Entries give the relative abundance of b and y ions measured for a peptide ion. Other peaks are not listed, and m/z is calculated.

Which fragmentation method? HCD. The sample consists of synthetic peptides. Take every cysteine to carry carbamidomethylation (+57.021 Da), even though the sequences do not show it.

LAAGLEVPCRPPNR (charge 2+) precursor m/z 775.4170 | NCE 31
175.119 = 57 y1
185.128 = 19 b2
313.187 = 21 b4
426.271 = 8 b5
448.730 = 29 y7²⁺
483.267 = 96 y4
498.264 = 100 y8²⁺
555.314 = 35 b6
647.838 = 19 y11²⁺
654.382 = 25 b7
683.356 = 36 y12²⁺
718.875 = 7 y13²⁺
896.452 = 43 y7
995.520 = 11 y8
1067.567 = 47 b10
1124.563 = 8 y9
1375.715 = 19 b13

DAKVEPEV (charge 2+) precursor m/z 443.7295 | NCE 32
118.086 = 54 y1
187.071 = 7 b2
247.129 = 3 y2
272.142 = 4 b5²⁺
315.166 = 12 b3
320.669 = 5 b6²⁺
344.182 = 15 y3
414.235 = 27 b4
543.277 = 100 b5
640.330 = 13 b6
700.388 = 4 y6
769.373 = 18 b7

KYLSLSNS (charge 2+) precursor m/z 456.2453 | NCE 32
106.050 = 100 y1
220.093 = 54 y2
292.166 = 25 b2
307.125 = 20 y3
405.250 = 62 b3
492.282 = 86 b4
605.366 = 79 b5
692.398 = 43 b6
806.441 = 16 b7